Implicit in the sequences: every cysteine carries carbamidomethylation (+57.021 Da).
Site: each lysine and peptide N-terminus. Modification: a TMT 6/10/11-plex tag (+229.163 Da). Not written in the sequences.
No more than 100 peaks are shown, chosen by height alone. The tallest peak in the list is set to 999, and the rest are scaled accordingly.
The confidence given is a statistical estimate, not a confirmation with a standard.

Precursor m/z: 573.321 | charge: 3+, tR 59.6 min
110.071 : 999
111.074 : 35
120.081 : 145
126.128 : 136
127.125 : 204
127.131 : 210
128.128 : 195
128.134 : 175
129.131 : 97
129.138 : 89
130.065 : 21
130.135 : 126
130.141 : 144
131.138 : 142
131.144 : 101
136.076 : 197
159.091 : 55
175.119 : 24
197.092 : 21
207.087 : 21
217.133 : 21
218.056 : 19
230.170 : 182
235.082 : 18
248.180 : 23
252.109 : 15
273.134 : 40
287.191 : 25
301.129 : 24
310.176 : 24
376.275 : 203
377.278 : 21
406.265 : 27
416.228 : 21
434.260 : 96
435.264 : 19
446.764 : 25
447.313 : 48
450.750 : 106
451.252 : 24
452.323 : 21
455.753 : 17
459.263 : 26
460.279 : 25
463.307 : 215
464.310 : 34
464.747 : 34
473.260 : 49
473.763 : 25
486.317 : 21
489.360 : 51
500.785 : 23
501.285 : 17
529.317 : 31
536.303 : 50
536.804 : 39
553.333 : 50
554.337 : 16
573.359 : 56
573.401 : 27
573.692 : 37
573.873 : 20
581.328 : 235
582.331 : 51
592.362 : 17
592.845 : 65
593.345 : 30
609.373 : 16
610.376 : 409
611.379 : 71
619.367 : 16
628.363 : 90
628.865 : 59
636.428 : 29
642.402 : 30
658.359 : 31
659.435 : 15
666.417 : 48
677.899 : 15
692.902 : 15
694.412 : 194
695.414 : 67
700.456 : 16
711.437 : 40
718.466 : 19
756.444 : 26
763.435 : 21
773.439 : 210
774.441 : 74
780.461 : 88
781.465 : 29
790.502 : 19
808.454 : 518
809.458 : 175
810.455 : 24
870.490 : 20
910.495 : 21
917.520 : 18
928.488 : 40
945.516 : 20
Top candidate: GFFLNHYFSK, firm
Mods: only the fixed ones
Molecular formula: C79[13C]8H122N16[15N]2O18
Monoisotopic mass: 1716.9394 Da
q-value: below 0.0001
Protein match: Prostaglandin reductase-3 (Ptgr3, Q8BGC4)
Protein positions: 302-311
Precursor neutral mass: 1716.941 Da
Stretches of unproven order: none
Ions assigned: y1 at 376.275, y2 at 463.307, y3 at 610.376, y4 at 773.439, y5 at 910.495, y5(2+) at 455.753, b1 at 287.191, b2 at 434.260, b3 at 581.328, b4 at 694.412, b5 at 808.454, b6 at 945.516, b6(2+) at 473.260, y3-H2O at 592.362, b6-NH3 at 928.488, b6-NH3(2+) at 464.747, a2 at 406.265, a3 at 553.333, a4 at 666.417, a5 at 780.461, a6 at 917.520, int(NH) at 252.109, int(HY-CO) at 273.134, int(HY) at 301.129, imm H at 110.071, imm F at 120.081, imm Y at 136.076, cleaved tag at 230.170, reporter at 126.128, reporter at 127.125, reporter at 127.131, reporter at 128.128, reporter at 128.134, reporter at 129.131, reporter at 129.138, reporter at 130.135, reporter at 130.141, reporter at 131.138, reporter at 131.144, imm H iso1 at 111.074, y1 iso1 at 377.278, b2 iso1 at 435.264, y2 iso1 at 464.310, b6(2+) iso1 at 473.763, a3 iso1 at 554.337, b3 iso1 at 582.331, y3 iso1 at 611.379, b4 iso1 at 695.414, y4 iso1 at 774.441, a5 iso1 at 781.465, b5 iso1 at 809.458, b5 iso2 at 810.455

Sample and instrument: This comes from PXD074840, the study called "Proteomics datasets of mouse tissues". The sample under study is from Mus musculus. Sample conditions: strain: C57BL/6N; sex: male and female mixed in TMT set. Digested with trypsin. Measured on Orbitrap Exploris 240 (HCD).